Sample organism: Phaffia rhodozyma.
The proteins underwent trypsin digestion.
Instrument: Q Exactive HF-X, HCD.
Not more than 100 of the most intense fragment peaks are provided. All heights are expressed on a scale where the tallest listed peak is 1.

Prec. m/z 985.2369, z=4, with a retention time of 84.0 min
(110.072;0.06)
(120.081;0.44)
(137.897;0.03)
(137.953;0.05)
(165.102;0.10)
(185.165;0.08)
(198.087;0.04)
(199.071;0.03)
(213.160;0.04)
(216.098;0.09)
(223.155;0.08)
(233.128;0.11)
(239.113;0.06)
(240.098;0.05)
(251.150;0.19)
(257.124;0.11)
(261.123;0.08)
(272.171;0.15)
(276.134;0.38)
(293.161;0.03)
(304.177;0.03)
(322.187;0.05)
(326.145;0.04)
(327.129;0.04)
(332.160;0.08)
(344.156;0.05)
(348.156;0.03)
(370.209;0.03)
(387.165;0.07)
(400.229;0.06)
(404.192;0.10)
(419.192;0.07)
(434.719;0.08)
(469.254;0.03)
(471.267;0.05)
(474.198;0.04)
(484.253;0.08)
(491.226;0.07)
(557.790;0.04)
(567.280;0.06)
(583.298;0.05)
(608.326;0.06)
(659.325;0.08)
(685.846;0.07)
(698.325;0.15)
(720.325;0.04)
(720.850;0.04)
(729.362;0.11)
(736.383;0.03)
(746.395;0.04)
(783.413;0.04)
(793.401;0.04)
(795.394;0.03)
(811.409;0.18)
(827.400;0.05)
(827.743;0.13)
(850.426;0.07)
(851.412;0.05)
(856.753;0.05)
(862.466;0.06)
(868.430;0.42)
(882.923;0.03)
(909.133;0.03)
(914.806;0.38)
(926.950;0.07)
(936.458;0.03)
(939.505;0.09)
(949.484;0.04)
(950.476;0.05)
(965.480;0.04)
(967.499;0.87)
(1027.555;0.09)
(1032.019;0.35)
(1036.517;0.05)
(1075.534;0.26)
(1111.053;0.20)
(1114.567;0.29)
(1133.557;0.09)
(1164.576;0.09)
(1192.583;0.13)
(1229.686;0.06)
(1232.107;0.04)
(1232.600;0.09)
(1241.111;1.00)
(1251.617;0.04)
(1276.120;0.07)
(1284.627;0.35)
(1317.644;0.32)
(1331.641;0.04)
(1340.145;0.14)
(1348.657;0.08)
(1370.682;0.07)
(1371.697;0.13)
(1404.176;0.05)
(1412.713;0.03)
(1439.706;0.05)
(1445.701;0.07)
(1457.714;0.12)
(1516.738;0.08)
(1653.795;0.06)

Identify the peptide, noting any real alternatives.
  HLAFNDLGVFQQSPYASPIAQHAQPSPWNQHAQPR	99%

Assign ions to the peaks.
ion	m/z
imm H	110.072
imm F	120.081
int(QS-H2O)	198.087
int(QS)	216.098
a2	223.155
int(PY-CO)	233.128
b2	251.150
int(QQ)	257.124
int(PY)	261.123
y2	272.171
int(FQ)	276.134
b3-H2O	304.177
b3	322.187
int(QQS-H2O)	326.145
int(PYA)	332.160
int(QQS)	344.156
int(SPY)	348.156
y3	400.229
int(FQQ)	404.192
int(SPYA)	419.192
b8++	434.719
b4	469.254
y4	471.267
b9++	484.253
int(FQQS)	491.226
b10++	557.790
y9++	567.280
b5	583.298
y5	608.326
y11++	659.325
b12++	685.846
b6	698.325
b13-NH3++	720.850
b13++	729.362
y6	736.383
a7	783.413
b7-H2O	793.401
y21+++	795.394
b7	811.409
y14++	827.400
y22+++	827.743
y7	850.426
y23+++	856.753
b8	868.430
y15-NH3++	882.923
y16++	926.950
a9	939.505
b9-H2O	949.484
b9-NH3	950.476
b9	967.499
y18++	1032.019
y19++	1075.534
y20++	1111.053
b10	1114.567
y9	1133.557
y21++	1192.583
y22-H2O++	1232.107
y22-NH3++	1232.600
y22++	1241.111
y23-NH3++	1276.120
y23++	1284.627
y11	1317.644
y24-NH3++	1340.145
y24++	1348.657
b12	1370.682
y25-NH3++	1404.176
b13-H2O	1439.706
y12	1445.701
b13	1457.714
y13	1516.738
y14	1653.795

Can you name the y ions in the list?
y2, y3, y4, y5, y6, y7, y9, y11, y12, y13, y14, y16, y18, y19, y20, y21, y22, y23 and y24.

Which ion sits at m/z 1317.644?
Ion: y11. m/z: 1317.644. Corresponds to the last 11 residues (PSPWNQHAQPR), charge 1+.